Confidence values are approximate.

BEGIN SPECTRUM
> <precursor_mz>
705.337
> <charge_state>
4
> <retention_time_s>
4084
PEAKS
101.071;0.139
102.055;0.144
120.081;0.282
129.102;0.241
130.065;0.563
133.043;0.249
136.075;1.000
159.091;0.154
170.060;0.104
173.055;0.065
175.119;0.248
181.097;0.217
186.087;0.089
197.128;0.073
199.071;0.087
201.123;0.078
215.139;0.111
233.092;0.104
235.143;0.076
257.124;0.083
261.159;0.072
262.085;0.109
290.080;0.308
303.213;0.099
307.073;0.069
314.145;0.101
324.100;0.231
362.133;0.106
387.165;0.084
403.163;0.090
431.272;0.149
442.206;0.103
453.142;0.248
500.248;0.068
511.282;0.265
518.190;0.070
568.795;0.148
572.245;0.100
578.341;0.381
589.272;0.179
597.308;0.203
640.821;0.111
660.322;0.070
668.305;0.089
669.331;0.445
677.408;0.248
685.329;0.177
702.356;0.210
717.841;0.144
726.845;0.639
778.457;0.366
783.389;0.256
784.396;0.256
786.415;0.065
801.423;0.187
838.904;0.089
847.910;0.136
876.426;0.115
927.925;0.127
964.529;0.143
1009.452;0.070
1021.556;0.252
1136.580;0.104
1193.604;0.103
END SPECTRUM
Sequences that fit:
#1 ANQQFLVYC[Carbamidomethyl]EIDGSGN[Deamidated]GWTVFQKR (very strong, 99%)
Mods: carbamidomethylation on C9 and deamidation on N16
Formula: C125H184N34O39S
Monoisotopic mass: 2817.3181 Da
Intensity explained: 81%
Bond coverage: 22 of 23
Source protein: Fibrinogen gamma chain (FGG, P02679)
Residues: 200-223
Organism: Homo sapiens
Observed mass: 2817.319 Da
Order not fixed by the main ion series: A1-N2
What each peak is:
101.071 imm. Q
102.055 imm. E
120.081 imm. F
133.043 imm. C(cam)
136.075 imm. Y
159.091 imm. W
173.055 DG internal
175.119 y1+
186.087 b2+
201.123 TV internal
257.124 QQ internal
261.159 FL internal
262.085 C[Carbamidomethyl]E-CO internal
290.080 C[Carbamidomethyl]E internal
303.213 y2+
314.145 b3+
324.100 YC[Carbamidomethyl] internal
403.163 C[Carbamidomethyl]EI internal
431.272 y3+
442.206 b4+
453.142 YC[Carbamidomethyl]E internal
511.282 y8++
518.190 C[Carbamidomethyl]EID internal
568.795 y9++
572.245 b5-NH3+
578.341 y4+
589.272 b5+
597.308 y10++
640.821 y11++
660.322 y12-H2O++
669.331 y12++
677.408 y5+
685.329 b6-NH3+
702.356 b6+
717.841 y13-H2O++
726.845 y13++
778.457 y6+
783.389 y14++
784.396 b7-NH3+
801.423 b7+
838.904 y15-H2O++
847.910 y15++
927.925 y16++
964.529 y7+
1009.452 y17++
1021.556 y8+
1136.580 y9+
1193.604 y10+

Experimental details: Taxon: Homo sapiens. Sample conditions: material: ejaculated spermatozoa. Digested with trypsin. The fragments were produced by HCD.